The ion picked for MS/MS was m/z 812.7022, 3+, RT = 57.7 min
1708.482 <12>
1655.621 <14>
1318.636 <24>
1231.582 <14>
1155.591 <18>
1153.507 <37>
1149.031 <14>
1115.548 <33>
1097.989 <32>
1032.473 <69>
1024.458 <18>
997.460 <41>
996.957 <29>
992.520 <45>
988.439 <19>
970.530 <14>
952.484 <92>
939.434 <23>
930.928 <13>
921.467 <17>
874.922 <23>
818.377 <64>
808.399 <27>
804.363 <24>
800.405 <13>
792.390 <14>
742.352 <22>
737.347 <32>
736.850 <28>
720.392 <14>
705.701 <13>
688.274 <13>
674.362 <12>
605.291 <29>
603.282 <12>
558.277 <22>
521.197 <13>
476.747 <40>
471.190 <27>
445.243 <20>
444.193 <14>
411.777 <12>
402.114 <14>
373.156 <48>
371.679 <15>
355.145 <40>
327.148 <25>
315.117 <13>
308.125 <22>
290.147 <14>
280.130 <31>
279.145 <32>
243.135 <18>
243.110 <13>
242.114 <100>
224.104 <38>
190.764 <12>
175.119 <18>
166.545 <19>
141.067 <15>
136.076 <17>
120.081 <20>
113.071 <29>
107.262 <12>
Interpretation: (+43.01)-PTMADELYNQDYPIHSVEDR, 0.99
PTMs: carbamylation on the N-terminus
Calculated mass: 2435.0700 Da
Precursor error: +6.1 ppm
Share of listed intensity explained: 62%
Backbone bonds with an ion: 14 of 19
Protein: Glycine amidinotransferase, mitochondrial (GATM, P50440)
Order not fixed by the main ion series: N9-D11, P13-I14, S16-E18
Peak labels:
1708.482 <12> <?>
1655.621 <14> <?>
1318.636 <24> <?>
1231.582 <14> <?>
1155.591 <18> <?>
1153.507 <37> <?>
1149.031 <14> <?>
1115.548 <33> <y9>
1097.989 <32> <y18^2+>
1032.473 <69> <y17^2+>
1024.458 <18> <?>
997.460 <41> <y16^2+ M+1>
996.957 <29> <y16^2+>
992.520 <45> <?>
988.439 <19> <y16-17^2+>
970.530 <14> <?>
952.484 <92> <y8>
939.434 <23> <y15^2+>
930.928 <13> <y15-17^2+>
921.467 <17> <?>
874.922 <23> <y14^2+>
818.377 <64> <y13^2+>
808.399 <27> <?>
804.363 <24> <?>
800.405 <13> <?>
792.390 <14> <?>
742.352 <22> <y6>
737.347 <32> <y12^2+ M+1>
736.850 <28> <y12^2+>
720.392 <14> <?>
705.701 <13> <?>
688.274 <13> <b6>
674.362 <12> <?>
605.291 <29> <y5>
603.282 <12> <?>
558.277 <22> <y9^2+>
521.197 <13> <?>
476.747 <40> <y8^2+>
471.190 <27> <?>
445.243 <20> <?>
444.193 <14> <b4>
411.777 <12> <?>
402.114 <14> <?>
373.156 <48> <b3>
371.679 <15> <y6^2+>
355.145 <40> <b3-18>
327.148 <25> <?>
315.117 <13> <?>
308.125 <22> <?>
290.147 <14> <y2>
280.130 <31> <?>
279.145 <32> <?>
243.135 <18> <int(EL)>
243.110 <13> <int(NQ)>
242.114 <100> <b2>
224.104 <38> <b2-18>
190.764 <12> <?>
175.119 <18> <y1>
166.545 <19> <?>
141.067 <15> <b1>
136.076 <17> <imm(Y)>
120.081 <20> <?>
113.071 <29> <a1>
107.262 <12> <?>

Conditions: The analysed material came from Homo sapiens. Recorded for this sample: clinical group: histologically normal; time: adult; material: kidney; extract: basic reversed-phase peptide fractionation; method: basic reversed-phase fractionation, LTQ Orbitrap Velos; fraction: 15. Peptides were generated by digestion with trypsin. The peptide ions were fragmented by HCD.